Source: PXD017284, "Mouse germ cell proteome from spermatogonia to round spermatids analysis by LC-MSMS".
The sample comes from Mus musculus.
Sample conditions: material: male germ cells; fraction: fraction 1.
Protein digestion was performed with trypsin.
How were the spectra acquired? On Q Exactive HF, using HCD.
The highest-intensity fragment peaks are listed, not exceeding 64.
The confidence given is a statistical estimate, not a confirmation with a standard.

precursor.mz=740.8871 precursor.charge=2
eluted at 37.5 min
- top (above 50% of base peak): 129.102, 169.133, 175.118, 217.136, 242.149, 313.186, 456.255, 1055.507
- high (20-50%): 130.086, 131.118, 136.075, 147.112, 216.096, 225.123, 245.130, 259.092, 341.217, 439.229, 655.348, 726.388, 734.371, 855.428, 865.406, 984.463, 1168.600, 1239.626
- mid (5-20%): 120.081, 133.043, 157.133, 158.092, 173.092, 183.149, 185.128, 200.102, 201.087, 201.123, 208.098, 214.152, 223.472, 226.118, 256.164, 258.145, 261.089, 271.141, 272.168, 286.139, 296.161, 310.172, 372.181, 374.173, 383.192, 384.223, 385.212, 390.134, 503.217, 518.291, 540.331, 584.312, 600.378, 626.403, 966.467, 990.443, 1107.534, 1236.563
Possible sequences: {"LQALAEEAAQPPSR": "99%"}
Modifications: none
Precursor error: -5.7 ppm
Bond coverage: 10 of 13
Protein: Rho guanine nucleotide exchange factor 16 (Arhgef16, Q3U5C8)
Precursor neutral mass: 1479.760 Da
Interpreted peaks:
- int. AL-CO, 157.133
- y1-NH3, 158.092
- int. AE-CO, 173.092
- y1, 175.118
- int. AL, 185.128
- int. QA, 200.102
- int. AE, 201.087
- a2, 214.152
- b2-NH3, 225.123
- int. QP, 226.118
- b2, 242.149
- int. ALA, 256.164
- int. EE, 259.092
- int. AAQ, 271.141
- b3-NH3, 296.161
- b3, 313.186
- int. QALA, 384.223
- y4-NH3, 439.229
- y4, 456.255
- y5, 584.312
- y6, 655.348
- y7, 726.388
- y8, 855.428
- y9-H2O, 966.467
- y9, 984.463
- y10, 1055.507
- y11, 1168.600
- y12, 1239.626
Apparently also in the isolation window: LMEEIMSEKENK (2+), giving y1 147.112, b2 245.130, b3 374.173, b4 503.217, y4 518.291, y7 865.406, y9 1107.534